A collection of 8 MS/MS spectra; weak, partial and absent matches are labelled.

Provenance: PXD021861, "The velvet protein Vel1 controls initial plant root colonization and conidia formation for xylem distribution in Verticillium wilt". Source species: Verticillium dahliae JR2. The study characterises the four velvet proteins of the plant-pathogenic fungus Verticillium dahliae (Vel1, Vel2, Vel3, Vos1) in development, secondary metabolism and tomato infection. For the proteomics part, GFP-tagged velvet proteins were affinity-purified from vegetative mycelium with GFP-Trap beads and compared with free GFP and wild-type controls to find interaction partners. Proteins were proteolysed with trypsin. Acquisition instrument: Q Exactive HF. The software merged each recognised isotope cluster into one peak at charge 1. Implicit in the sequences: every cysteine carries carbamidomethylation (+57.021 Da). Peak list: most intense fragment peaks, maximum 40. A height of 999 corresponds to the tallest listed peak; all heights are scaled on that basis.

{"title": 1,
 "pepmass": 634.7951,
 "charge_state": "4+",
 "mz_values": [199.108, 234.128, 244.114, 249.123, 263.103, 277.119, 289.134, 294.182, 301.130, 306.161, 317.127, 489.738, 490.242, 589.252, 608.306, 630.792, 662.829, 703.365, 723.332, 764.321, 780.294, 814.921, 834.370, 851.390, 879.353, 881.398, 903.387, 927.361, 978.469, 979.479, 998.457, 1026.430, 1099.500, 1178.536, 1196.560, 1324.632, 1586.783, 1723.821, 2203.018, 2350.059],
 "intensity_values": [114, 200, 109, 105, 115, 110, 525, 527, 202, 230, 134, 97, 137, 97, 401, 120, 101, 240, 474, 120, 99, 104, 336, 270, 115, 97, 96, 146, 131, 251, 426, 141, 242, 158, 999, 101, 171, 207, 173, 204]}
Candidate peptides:
* WFDSNYHYVKPTFQDGQEFK - near certain, 99%
Mods: none | Elemental formula: C120H158N28O34 | Cleavages seen: 12 of 19 | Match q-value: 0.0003 | Protein's organism: Verticillium dahliae | Order taken from the database: D3-Y6, Y8-V9, G16-E18, F19-K20
Fragment annotation: 199.11: internal-PT, 249.12: internal-TF, 263.10: internal-FD, 277.12: internal-EF, 294.18: y2, 301.13: internal-YH, 306.16: a2, 608.31: y5, 662.83: y11^2, 703.37: y12-18^2, 723.33: y6, 834.37: y7-17, 851.39: y7, 998.46: y8, 1099.50: y9, 1178.54: y10-18, 1196.56: y10, 1324.63: y11, 1586.78: y13, 1723.82: y14, 2203.02: y18, 2350.06: y19

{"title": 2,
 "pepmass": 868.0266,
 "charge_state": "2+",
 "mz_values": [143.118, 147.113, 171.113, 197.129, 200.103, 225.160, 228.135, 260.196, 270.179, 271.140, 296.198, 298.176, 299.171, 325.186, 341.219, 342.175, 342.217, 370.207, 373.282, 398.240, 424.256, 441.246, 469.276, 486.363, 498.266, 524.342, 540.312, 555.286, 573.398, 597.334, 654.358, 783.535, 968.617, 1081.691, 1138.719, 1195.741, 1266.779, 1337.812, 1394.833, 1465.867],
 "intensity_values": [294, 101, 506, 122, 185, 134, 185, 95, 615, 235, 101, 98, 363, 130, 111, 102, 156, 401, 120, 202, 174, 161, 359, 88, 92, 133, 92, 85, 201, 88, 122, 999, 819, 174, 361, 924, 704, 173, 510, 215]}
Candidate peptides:
* AVVAGAAGGIGQPLSLLLK - near certain, 99%
Mods: none | Elemental formula: C79H139N21O22 | Cleavages seen: 15 of 18 | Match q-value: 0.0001 | Order taken from the database: A1-V2, G11-Q12, P13-L14
Fragment annotation: 143.12: a2, 147.11: y1, 171.11: b2, 200.10: internal-AGA, 228.14: internal-VAG, 260.20: y2, 270.18: b3, 271.14: internal-AGAA, 298.18: internal-PLS, 299.17: internal-IGQ, 341.22: b4, 373.28: y3, 398.24: b5, 469.28: b6, 486.36: y4, 524.34: internal-PLSLL, 540.31: b7, 573.40: y5, 597.33: b8, 654.36: b9, 783.54: y7, 968.62: y9, 1081.69: y10, 1138.72: y11, 1195.74: y12, 1266.78: y13, 1337.81: y14, 1394.83: y15, 1465.87: y16

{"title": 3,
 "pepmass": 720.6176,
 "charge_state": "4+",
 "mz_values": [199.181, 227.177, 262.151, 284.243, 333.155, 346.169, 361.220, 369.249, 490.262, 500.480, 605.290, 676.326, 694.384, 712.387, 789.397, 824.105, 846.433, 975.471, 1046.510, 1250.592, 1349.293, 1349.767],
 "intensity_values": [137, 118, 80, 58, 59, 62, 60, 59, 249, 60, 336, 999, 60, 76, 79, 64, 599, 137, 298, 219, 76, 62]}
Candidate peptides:
* LLAQGGTAVGTGINTFQGFAEGIADEVSR - very likely, 90%
Mods: none | Elemental formula: C125H199N35O43 | Cleavages seen: 10 of 28 | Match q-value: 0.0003 | Protein's organism: Verticillium dahliae | Order taken from the database: A3-Q17, G18-F19, G22-I23, S28-R29
Fragment annotation: 199.18: a2, 227.18: b2, 262.15: y2, 333.16: internal-FQG, 361.22: y3, 490.26: y4, 605.29: y5, 676.33: y6, 694.38: b8-18, 846.43: y8, 975.47: y9, 1046.51: y10, 1250.59: y12

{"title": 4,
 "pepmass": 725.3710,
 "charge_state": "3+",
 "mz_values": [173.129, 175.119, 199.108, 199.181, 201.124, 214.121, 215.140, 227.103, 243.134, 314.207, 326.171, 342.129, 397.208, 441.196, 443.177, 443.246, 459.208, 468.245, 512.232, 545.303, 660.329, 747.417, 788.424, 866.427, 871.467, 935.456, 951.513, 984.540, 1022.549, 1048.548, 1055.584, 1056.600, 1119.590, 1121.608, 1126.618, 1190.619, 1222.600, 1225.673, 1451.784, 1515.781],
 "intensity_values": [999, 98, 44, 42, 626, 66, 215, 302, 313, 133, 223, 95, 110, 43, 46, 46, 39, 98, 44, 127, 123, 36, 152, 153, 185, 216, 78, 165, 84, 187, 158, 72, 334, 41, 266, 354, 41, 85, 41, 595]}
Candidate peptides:
* SLIETDPEVAAIM(ox)KDEIQR - near certain, 99%
Mods: oxidation on M13 | Elemental formula: C92H156N24O34S | Cleavages seen: 12 of 18 | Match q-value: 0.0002 | Protein's organism: Verticillium dahliae | Order taken from the database: S1-L2, T5-D6, P7-V9, E16-Q18
Fragment annotation: 173.13: a2, 175.12: y1, 199.11: internal-PE-28, 201.12: b2, 215.14: internal-IE-28, 227.10: internal-PE, 243.13: internal-IE, 314.21: b3, 326.17: internal-PEV, 342.13: internal-DPE, 397.21: internal-PEVA, 441.20: internal-DPEV, 443.18: internal-ETDP, 443.25: b4, 459.21: internal-IETD, 468.25: internal-PEVAA, 545.30: y4, 660.33: y5, 788.42: y6, 866.43: y15^2, 871.47: y7-64, 935.46: y7, 984.54: y8-64, 1048.55: y8, 1055.58: y9-64, 1119.59: y9, 1126.62: y10-64, 1190.62: y10, 1451.78: y13-64, 1515.78: y13

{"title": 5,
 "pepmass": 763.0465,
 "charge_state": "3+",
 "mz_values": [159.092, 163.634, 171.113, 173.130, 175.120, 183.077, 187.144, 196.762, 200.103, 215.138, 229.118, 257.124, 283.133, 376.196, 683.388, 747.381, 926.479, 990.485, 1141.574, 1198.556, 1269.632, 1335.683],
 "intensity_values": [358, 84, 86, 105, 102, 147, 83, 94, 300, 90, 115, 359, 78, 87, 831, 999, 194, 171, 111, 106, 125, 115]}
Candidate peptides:
* AQGFPAPTAIQSQGWPM(ox)ALSGR - toss-up, 60%
* another sequence or form - toss-up, 40%
Fragment annotation: 159.09: immonium W, 175.12: y1, 183.08: b2-17, 200.10: b2, 257.12: b3, 683.39: y7-64, 747.38: y7, 926.48: y9-64, 990.49: y9, 1141.57: y11-64, 1269.63: y12-64

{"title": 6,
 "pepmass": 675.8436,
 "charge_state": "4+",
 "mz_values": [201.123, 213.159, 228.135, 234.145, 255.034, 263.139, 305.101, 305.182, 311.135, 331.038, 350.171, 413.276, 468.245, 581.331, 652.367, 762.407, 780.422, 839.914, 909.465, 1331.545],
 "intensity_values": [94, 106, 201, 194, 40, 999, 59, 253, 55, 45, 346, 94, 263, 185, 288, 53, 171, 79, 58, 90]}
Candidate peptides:
* VQKFEGDKQQFLDDLEQALYASK - very likely, 90%
Mods: none | Elemental formula: C121H186N30O40 | Cleavages seen: 9 of 22 | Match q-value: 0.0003 | Order taken from the database: V1-Q2, K3-D14, S22-K23
Fragment annotation: 228.14: b2, 234.15: y2, 305.18: y3, 468.25: y4, 581.33: y5, 652.37: y6, 762.41: y7-18, 780.42: y7, 839.91: b14^2, 909.47: y8

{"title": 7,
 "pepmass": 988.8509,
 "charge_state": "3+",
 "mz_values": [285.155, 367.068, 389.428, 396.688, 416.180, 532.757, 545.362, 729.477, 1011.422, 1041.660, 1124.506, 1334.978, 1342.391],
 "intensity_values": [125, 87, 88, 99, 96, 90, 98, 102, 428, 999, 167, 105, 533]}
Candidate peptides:
* NPTDEDPIEILAAEDGSGVGAALIAALTLK - toss-up, 60%
* another sequence or form - toss-up, 40%
Fragment annotation: 285.16: a3, 545.36: y5, 729.48: y7, 1011.42: b9, 1041.66: y11, 1124.51: b10

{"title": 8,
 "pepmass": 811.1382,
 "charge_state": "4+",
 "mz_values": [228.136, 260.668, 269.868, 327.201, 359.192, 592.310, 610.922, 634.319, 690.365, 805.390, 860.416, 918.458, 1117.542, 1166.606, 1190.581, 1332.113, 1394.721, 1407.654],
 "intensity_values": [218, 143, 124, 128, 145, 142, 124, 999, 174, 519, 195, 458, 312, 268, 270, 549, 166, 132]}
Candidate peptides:
* KDQYVPEVSALDFTQNSESGQLDVDVETK - very likely, 90%
Mods: none | Elemental formula: C139H217N35O54 | Cleavages seen: 7 of 28 | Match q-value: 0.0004 | Protein's organism: Verticillium dahliae | Order taken from the database: K1-V5, P6-E7, V8-A10, L11-N16, S17-E18, S19-L22, V24-K29
Fragment annotation: 359.19: y3-18, 634.32: b5, 690.37: y6, 805.39: y7, 860.42: b7, 918.46: b16^2, 1117.54: b10, 1190.58: y11